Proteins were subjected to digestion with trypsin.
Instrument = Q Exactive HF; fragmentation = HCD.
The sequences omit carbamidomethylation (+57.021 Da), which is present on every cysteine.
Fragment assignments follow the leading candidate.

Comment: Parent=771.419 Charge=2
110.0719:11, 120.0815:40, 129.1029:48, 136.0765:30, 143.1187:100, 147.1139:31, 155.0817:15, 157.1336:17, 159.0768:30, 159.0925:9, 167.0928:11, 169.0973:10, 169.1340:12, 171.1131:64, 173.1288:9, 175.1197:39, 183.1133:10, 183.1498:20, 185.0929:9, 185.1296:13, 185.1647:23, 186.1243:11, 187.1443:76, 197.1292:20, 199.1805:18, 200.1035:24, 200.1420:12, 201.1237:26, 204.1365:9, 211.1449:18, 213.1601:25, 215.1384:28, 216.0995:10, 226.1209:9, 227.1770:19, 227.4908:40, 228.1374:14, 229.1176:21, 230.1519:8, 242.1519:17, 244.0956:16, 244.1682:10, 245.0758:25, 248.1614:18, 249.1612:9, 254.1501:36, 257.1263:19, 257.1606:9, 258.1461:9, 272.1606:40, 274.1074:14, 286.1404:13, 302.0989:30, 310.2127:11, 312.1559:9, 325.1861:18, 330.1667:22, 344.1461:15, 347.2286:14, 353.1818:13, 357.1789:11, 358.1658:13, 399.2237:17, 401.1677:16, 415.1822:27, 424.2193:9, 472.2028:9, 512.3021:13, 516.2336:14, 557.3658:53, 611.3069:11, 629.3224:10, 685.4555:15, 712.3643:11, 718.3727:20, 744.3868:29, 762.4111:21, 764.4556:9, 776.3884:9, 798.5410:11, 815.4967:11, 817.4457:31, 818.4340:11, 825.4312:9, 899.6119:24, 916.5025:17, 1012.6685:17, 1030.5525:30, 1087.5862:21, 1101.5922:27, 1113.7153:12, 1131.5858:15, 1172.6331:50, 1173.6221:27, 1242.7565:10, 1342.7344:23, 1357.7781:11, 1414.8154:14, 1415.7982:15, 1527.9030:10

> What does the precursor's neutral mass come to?
1540.823 Da; that is (m/z − 1.00728) times 2.

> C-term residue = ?
Residue: arginine (R).

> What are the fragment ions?
y1 175.1197, y6 718.3727, y7 817.4457, y8 916.5025, y9 1030.5525, y10 1101.5922, y11 1172.6331, y13 1342.7344, b2 200.1035, b3 257.1263, y5-H2O 629.3224, b4-NH3 353.1818, b5-NH3 424.2193, precursor-H2O²⁺ 762.4111

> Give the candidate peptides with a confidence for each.
#1 QAGIAANVVAEITER [99%]

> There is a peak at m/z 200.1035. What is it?
m/z 200.1035 corresponds to b2, i.e. the first 2 residues (QA), charge 1+.

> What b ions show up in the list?
b2 and b3.